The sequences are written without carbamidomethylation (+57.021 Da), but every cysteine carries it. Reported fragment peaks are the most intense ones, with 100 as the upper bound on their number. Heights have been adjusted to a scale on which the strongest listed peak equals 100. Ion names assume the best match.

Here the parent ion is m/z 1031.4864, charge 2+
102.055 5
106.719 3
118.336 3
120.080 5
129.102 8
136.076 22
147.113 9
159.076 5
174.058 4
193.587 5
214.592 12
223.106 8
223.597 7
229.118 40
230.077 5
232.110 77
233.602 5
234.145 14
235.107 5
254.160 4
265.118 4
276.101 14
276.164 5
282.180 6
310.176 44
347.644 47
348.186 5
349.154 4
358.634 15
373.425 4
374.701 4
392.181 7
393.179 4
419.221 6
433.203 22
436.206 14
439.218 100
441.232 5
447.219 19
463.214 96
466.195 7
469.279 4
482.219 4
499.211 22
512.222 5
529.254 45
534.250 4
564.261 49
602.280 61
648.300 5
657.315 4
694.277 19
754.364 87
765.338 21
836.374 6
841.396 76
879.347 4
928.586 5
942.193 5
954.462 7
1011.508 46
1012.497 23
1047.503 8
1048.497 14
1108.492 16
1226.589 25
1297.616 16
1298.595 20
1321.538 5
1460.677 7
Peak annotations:
276.101: y2
529.254: y4
657.315: y6
754.364: y7
841.396: y8
1011.508: y10
1226.589: y12
1297.616: y13
1460.677: y14
310.176: b3
439.218: b4
602.280: b5
765.338: b6
836.374: b7
1108.492: b10
512.222: y4-NH3
282.180: a3
159.076: internal-AS
229.118: internal-VE
235.107: internal-YA
254.160: internal-PR
392.181: internal-VEY
102.055: E immonium
136.076: Y immonium
Candidate: (-17.03)-QVVEYYASQGISPGAPRPC
Estimated probability: 0.99
Lower-ranked matches: none
Elemental formula: C91H136N24O29S; Mass error: -2.1 ppm; Explained intensity: 52%; Bond coverage: 12 of 18; Protein match: Copine-6 (CPNE6, O95741); Residues: 529-547; Precursor neutral mass: 2060.958 Da; Stretches of unproven order: Q1-V3, S8-Q9, G14-A15, P16-R17, P18-C19

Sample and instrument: This sample is of Homo sapiens origin. The sample: run type: fraction series; material: post-mortem brain tissue; clinical group: dementia; fraction: ERLIC fraction 10. MS/MS fragmentation: HCD.